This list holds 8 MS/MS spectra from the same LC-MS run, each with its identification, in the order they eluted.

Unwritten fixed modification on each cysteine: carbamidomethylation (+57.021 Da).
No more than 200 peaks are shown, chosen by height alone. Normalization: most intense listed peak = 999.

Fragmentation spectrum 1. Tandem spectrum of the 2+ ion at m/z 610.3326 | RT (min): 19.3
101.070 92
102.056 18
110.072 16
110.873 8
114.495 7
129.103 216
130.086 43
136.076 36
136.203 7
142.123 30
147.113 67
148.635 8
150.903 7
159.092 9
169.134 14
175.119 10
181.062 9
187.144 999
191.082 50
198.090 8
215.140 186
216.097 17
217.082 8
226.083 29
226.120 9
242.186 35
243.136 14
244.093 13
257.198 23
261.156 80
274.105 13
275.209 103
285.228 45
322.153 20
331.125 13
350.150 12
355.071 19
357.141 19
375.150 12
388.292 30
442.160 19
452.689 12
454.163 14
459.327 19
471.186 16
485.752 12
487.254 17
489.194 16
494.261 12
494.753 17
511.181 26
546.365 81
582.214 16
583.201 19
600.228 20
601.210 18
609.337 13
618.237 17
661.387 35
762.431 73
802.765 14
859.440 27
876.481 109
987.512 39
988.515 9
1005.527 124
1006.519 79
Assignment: TLENTDSAIKK
P(correct): 0.99
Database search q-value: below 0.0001; Neutral mass: 1218.651 Da
Identified fragments: imm E 102.06, y1-H2O+ 129.10, y1-NH3+ 130.09, y1+ 147.11, a2+ 187.14, b2+ 215.14, NT internal 216.10, TD internal 217.08, EN-H2O internal 226.08, IK internal 242.19, LE internal 243.14, EN internal 244.09, y2-H2O+ 257.20, DSA internal 274.11, y2+ 275.21, NTD internal 331.13, TDSA internal 375.15, y3+ 388.29, y4+ 459.33, y9-H2O++ 494.26, y9-NH3++ 494.75, y5+ 546.37, y6+ 661.39, y7+ 762.43, y8-NH3+ 859.44, y8+ 876.48, y9-H2O+ 987.51, y9-H2O+ 13C 988.52, y9+ 1005.53

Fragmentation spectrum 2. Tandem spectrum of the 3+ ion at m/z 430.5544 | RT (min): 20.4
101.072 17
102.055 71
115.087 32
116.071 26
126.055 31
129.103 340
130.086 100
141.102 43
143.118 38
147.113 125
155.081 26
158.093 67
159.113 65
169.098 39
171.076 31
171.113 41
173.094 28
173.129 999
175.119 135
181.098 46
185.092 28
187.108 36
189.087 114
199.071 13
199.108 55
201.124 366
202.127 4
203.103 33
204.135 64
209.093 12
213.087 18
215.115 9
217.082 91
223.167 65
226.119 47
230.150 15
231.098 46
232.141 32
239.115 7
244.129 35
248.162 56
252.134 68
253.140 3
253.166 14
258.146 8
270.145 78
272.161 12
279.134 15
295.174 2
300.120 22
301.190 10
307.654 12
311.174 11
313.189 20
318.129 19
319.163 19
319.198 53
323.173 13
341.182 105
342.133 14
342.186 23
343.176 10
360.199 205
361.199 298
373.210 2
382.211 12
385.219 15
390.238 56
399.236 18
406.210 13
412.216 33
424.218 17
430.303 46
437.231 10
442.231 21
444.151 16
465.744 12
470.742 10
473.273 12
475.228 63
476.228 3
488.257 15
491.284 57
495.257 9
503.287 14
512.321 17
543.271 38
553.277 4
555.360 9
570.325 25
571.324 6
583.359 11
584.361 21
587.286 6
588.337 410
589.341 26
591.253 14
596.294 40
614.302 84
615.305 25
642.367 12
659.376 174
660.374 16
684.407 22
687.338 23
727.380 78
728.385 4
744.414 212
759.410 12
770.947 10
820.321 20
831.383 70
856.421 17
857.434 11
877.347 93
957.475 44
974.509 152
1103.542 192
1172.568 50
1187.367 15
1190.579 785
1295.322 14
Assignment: VSETEIRDQGR
P(correct): 0.99
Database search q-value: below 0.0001; Neutral mass: 1288.641 Da
Identified fragments: imm Q 101.07, imm E 102.06, y1-NH3+ 158.09, a2+ 159.11, b2-H2O+ 169.10, y1+ 175.12, b2+ 187.11, y2-NH3+ 215.12, y2+ 232.14, SET-H2O internal 300.12, y5-NH3++ 307.65, SET internal 318.13, y3-H2O+ 342.19, y3-NH3+ 343.18, y3+ 360.20, IRD internal 385.22, EIR internal 399.24, y7++ 437.23, y4+ 475.23, y9-H2O++ 543.27, y10-NH3++ 587.29, y5-NH3+ 614.30, y5-NH3+ 13C 615.31, y6-NH3+ 727.38, y6-NH3+ 13C 728.39, y6+ 744.41, y7-NH3+ 856.42, y8-NH3+ 957.48, y8+ 974.51, y9+ 1103.54, y10-H2O+ 1172.57, y10+ 1190.58
Probable second peptide in the scan: VADKGNDDDWR [z=3] - b2+ 171.11, y2+ 361.20, y3+ 476.23, y4+ 591.25, y6+ 820.32, y7+ 877.35

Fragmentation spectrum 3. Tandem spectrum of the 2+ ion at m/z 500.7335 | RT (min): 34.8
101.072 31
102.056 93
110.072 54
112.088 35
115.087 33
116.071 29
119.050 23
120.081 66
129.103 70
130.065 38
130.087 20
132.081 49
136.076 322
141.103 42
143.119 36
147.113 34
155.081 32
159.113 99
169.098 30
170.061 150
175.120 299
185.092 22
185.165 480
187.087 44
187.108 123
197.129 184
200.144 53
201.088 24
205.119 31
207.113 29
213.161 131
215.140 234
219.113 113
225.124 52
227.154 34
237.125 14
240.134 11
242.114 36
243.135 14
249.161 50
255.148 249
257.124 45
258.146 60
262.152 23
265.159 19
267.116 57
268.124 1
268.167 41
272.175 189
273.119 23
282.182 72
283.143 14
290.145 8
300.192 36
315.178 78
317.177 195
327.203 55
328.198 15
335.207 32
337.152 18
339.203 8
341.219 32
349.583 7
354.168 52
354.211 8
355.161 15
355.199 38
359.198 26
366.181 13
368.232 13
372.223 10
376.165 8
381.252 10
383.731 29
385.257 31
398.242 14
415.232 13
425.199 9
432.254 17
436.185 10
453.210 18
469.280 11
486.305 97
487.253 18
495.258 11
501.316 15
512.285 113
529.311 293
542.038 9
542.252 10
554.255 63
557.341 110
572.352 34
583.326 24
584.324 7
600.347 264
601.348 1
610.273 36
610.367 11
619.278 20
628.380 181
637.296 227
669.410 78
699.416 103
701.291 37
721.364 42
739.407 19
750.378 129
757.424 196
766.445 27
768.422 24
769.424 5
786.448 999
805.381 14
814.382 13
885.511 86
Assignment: WIM(ox)TYDR
P(correct): 0.90
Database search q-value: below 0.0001; Neutral mass: 999.452 Da
Identified fragments: imm R-NH3 112.09, imm Y 136.08, y1+ 175.12, a2+ 272.18, y2-NH3+ 273.12, y2+ 290.15, y3-NH3+ 436.19, y3+ 453.21, y4+ 554.26, y5-CH4SO+ 637.30, y5+ 701.29, y6-CH4SO+ 750.38, y6+ 814.38
Probable second peptide in the scan: IVSVAPSGIR [z=2] - b2+ 213.16, b3+ 300.19, y4+ 432.25, y5+ 529.31, y6+ 600.35, y7+ 699.42, y8+ 786.45, y9+ 885.51

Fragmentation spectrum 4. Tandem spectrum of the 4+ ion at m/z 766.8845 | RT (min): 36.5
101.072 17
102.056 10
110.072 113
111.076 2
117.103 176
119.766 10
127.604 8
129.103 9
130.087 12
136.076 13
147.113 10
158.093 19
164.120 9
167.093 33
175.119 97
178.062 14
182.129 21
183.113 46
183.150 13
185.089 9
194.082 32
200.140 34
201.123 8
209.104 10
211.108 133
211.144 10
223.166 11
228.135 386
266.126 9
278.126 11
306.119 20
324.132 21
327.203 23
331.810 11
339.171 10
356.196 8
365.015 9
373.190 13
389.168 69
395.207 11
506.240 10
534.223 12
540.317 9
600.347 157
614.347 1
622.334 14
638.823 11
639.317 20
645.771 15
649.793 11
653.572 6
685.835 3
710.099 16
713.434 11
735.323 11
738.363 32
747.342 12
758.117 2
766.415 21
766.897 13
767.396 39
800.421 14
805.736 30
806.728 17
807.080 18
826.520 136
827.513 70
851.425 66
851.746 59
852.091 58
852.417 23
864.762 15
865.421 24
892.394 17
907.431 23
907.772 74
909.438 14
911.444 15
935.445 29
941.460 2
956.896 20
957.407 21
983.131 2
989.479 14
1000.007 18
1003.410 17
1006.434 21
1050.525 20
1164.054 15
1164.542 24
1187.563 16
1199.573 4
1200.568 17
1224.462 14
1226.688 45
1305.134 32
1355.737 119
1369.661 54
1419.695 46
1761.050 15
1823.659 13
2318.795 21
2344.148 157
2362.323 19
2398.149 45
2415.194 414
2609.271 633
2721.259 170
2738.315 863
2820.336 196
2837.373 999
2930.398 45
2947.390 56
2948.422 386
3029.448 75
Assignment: VQVEGHANNTSGTEREEREDLIPLSGAR
P(correct): 0.90
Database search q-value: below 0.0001; Neutral mass: 3063.509 Da
Identified fragments: imm Q 101.07, imm E 102.06, imm H 110.07, imm H 13C 111.08, y1-NH3+ 158.09, y1+ 175.12, LS-H2O internal 183.11, IP-CO internal 183.15, a2+ 200.14, LS internal 201.12, HA internal 209.10, b2-NH3+ 211.11, IP internal 211.14, b2+ 228.14, GHA internal 266.13, EGH-H2O internal 306.12, EGH internal 324.13, b3+ 327.20, y6+ 600.35, y26++++ 710.10, y7+ 713.43, y22+++ 805.74, y8+ 826.52, y23+++ 851.43, y21-NH3++ 1164.05, y22-NH3++ 1199.57, y11+ 1226.69, y24++ 1305.13, y12+ 1355.74, y25++ 1369.66, y21+ 2344.15, y22-NH3+ 2398.15, y22+ 2415.19, y24+ 2609.27, y25-NH3+ 2721.26, y25+ 2738.32, y26-NH3+ 2820.34, y26+ 2837.37, y27-NH3+ 2948.42

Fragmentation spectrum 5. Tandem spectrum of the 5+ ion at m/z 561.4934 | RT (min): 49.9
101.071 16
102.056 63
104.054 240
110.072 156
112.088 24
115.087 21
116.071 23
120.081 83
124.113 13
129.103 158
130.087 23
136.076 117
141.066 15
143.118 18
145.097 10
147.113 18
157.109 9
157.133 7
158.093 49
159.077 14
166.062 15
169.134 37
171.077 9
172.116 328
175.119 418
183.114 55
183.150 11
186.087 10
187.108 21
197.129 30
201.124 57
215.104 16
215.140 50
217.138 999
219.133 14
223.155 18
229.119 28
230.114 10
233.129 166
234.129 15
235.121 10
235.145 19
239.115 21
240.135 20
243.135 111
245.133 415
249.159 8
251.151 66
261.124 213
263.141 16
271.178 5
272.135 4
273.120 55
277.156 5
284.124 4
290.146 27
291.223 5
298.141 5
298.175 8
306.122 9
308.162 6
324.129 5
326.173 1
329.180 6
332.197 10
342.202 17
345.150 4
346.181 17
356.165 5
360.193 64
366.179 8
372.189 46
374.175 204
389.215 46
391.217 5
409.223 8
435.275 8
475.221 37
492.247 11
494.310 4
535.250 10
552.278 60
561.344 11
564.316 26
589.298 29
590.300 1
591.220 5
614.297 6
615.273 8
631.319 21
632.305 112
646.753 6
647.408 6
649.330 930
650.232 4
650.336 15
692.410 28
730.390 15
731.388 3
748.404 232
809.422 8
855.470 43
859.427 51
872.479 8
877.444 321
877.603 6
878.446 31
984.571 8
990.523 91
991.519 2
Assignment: LHTGLTADTTHLDVDTEKYKEFLR
P(correct): 0.90
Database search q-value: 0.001; Neutral mass: 2802.431 Da
Identified fragments: imm E 102.06, imm H 110.07, imm R-NH3 112.09, imm F 120.08, imm Y 136.08, y1-H2O+ 157.11, y1-NH3+ 158.09, y1+ 175.12, a2+ 223.16, b2+ 251.15, y2-NH3+ 271.18, b4+ 409.22, y3+ 435.28, y4+ 564.32, y5+ 692.41, b8+ 809.42, y6+ 855.47

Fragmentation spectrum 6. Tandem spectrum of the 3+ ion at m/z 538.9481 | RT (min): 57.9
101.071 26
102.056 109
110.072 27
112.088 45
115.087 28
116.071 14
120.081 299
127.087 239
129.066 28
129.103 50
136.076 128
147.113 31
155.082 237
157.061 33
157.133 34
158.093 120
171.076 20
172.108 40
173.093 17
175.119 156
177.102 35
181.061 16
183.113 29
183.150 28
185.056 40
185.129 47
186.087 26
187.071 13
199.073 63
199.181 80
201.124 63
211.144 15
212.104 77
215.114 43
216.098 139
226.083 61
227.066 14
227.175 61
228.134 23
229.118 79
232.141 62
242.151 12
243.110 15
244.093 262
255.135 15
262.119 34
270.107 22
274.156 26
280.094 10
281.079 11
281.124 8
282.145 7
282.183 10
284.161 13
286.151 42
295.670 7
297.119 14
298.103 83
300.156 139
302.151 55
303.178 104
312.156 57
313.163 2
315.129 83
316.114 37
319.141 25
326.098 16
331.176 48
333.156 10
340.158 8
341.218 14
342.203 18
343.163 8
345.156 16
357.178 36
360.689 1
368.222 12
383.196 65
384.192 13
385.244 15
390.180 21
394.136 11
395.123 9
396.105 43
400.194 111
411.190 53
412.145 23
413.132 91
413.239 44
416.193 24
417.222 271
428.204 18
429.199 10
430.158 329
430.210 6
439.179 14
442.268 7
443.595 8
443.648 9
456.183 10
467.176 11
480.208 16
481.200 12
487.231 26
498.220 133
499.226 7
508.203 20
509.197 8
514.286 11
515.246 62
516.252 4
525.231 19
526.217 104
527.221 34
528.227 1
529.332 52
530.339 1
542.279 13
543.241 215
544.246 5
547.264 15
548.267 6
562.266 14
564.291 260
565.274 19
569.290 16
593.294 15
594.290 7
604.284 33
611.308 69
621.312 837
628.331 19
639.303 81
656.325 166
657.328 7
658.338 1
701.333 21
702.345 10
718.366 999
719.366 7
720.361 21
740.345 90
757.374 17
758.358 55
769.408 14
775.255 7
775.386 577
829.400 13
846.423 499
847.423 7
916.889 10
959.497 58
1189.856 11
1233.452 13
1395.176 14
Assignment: NEADLLIAGPGFNAGR
P(correct): 0.99
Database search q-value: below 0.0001; Neutral mass: 1613.822 Da
Identified fragments: AG-CO internal 101.07, imm E 102.06, imm R-NH3 112.09, imm F 120.08, GP-CO internal 127.09, AG internal 129.07, GP internal 155.08, IA-CO internal 157.13, y1-NH3+ 158.09, y1+ 175.12, IA internal 185.13, NA internal 186.09, AD internal 187.07, LL-CO internal 199.18, DL-CO internal 201.12, GPG internal 212.10, y2-NH3+ 215.11, a2+ 216.10, b2-H2O+ 226.08, b2-NH3+ 227.07, LL internal 227.18, DL internal 229.12, y2+ 232.14, IAG internal 242.15, NAG internal 243.11, b2+ 244.09, FN internal 262.12, y3-NH3+ 286.15, b3-H2O+ 297.12, b3-NH3+ 298.10, ADL internal 300.16, PGF internal 302.15, y3+ 303.18, b3+ 315.13, EAD internal 316.11, GFN internal 319.14, FNA internal 333.16, DLL internal 342.20, GFNA internal 390.18, y4-NH3+ 400.19, b4-H2O+ 412.15, b4-NH3+ 413.13, ADLL internal 413.24, PGFN internal 416.19, y4+ 417.22, EADL internal 429.20, b4+ 430.16, PGFNA internal 487.23, a5+ 515.25, a5+ 13C 516.25, b5-H2O+ 525.23, b5-NH3+ 526.22, b5-NH3+ 13C 527.22, b5-NH3+ 13C2 528.23, b5+ 543.24, b5+ 13C 544.25, y5-NH3+ 547.26, y5-NH3+ 13C 548.27, y5+ 564.29, y6-NH3+ 604.28, y6+ 621.31, a6+ 628.33, b6-NH3+ 639.30, b6+ 656.33, b6+ 13C 657.33, b6+ 13C2 658.34, y7-NH3+ 701.33, y7+ 718.37, y7+ 13C 719.37, y8-NH3+ 758.36, b7+ 769.41, y8+ 775.39, y9-NH3+ 829.40, y9+ 846.42, y9+ 13C 847.42

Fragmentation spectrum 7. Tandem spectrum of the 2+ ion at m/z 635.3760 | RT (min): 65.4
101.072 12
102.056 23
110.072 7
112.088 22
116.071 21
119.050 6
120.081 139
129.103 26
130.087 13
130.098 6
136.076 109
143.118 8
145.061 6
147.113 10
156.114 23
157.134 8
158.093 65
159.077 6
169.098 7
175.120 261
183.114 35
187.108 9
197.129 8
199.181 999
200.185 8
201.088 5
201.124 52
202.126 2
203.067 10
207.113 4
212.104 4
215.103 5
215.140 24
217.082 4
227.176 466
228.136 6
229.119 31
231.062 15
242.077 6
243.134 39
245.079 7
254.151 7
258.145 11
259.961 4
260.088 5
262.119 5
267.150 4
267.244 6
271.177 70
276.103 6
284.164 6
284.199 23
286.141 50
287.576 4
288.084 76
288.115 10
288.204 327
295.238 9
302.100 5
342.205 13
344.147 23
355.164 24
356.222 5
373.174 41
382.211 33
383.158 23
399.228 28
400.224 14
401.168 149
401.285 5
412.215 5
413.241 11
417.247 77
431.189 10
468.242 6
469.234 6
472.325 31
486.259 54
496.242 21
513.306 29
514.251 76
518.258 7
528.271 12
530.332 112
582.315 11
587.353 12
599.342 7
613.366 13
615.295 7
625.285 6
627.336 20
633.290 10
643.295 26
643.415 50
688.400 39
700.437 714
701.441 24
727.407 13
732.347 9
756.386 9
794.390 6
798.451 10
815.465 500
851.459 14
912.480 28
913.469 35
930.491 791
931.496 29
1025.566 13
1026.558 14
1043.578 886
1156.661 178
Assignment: ILIDDGLIELR
P(correct): 0.99
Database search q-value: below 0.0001; Neutral mass: 1268.737 Da
Identified fragments: imm E 102.06, imm R-NH3 112.09, y1-NH3+ 158.09, y1+ 175.12, a2+ 199.18, a2+ 13C 200.19, ID-CO internal 201.12, ID-CO internal 13C 202.13, DD-CO internal 203.07, IE-CO internal 215.14, b2+ 227.18, ID internal 229.12, DD internal 231.06, IE internal 243.13, y2-NH3+ 271.18, GLI internal 284.20, DGL internal 286.14, DDG internal 288.08, y2+ 288.20, y6-NH3++ 342.21, IDD internal 344.15, LIE internal 356.22, y7-H2O++ 399.23, y3-NH3+ 400.22, IDDG internal 401.17, GLIE internal 413.24, y3+ 417.25, y4-NH3+ 513.31, y4+ 530.33, a6+ 599.34, b6+ 627.34, y5+ 643.42, y6+ 700.44, y6+ 13C 701.44, y7+ 815.47, y8-H2O+ 912.48, y8-NH3+ 913.47, y8+ 930.49, y8+ 13C 931.50, y9-H2O+ 1025.57, y9-NH3+ 1026.56, y9+ 1043.58, y10+ 1156.66

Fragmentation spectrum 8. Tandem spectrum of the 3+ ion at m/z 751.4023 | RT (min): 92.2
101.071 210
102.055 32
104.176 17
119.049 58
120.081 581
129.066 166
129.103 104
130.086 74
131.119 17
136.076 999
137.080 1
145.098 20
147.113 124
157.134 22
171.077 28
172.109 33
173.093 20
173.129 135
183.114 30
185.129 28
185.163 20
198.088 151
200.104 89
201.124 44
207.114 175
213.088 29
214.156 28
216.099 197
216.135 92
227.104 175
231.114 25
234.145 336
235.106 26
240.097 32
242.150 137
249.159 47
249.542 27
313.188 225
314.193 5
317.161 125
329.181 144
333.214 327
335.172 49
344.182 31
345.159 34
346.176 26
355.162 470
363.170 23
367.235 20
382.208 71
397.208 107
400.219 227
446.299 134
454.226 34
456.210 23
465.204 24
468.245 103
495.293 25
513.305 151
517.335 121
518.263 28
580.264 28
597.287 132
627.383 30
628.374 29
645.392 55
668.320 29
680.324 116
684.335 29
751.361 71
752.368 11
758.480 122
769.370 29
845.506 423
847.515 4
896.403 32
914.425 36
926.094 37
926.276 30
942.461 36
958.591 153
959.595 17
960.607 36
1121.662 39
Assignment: GASFPEQLETAYLSLQAIVSK
P(correct): 0.99
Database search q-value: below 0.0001; Neutral mass: 2251.185 Da
Identified fragments: a2+ 101.07, imm E 102.06, imm F 120.08, b2+ 129.07, y1-H2O+ 129.10, y1-NH3+ 130.09, imm Y 136.08, imm Y 13C 137.08, TA-CO internal 145.10, y1+ 147.11, AI-CO internal 157.13, QA-CO internal 172.11, TA internal 173.09, LS-CO internal 173.13, LS-H2O internal 183.11, AI internal 185.13, b3-H2O+ 198.09, QA internal 200.10, LS internal 201.12, SF-CO internal 207.11, QL-CO internal 214.16, b3+ 216.10, y2-H2O+ 216.14, PE internal 227.10, y2+ 234.15, SF internal 235.11, QL internal 242.15, LQA internal 313.19, LQA internal 13C 314.19, SLQ internal 329.18, y3+ 333.21, a4+ 335.17, LET internal 344.18, b4-H2O+ 345.16, PEQ internal 355.16, b4+ 363.17, SLQA internal 400.22, y4+ 446.30, PEQL internal 468.25, y5+ 517.34, PEQLE internal 597.29, y6-H2O+ 627.38, y6-NH3+ 628.37, y6+ 645.39, y7+ 758.48, y8+ 845.51, y9+ 958.59, y9+ 13C 959.60, y10+ 1121.66

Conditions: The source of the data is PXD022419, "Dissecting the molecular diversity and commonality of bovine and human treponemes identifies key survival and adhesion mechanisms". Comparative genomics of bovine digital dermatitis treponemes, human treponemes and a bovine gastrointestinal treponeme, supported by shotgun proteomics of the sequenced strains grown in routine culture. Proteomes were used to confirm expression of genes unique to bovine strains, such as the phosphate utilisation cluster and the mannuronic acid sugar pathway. Conditions of this sample: material: cell pellet. The proteins were cleaved with trypsin. Measurements were performed with Q Exactive as the instrument.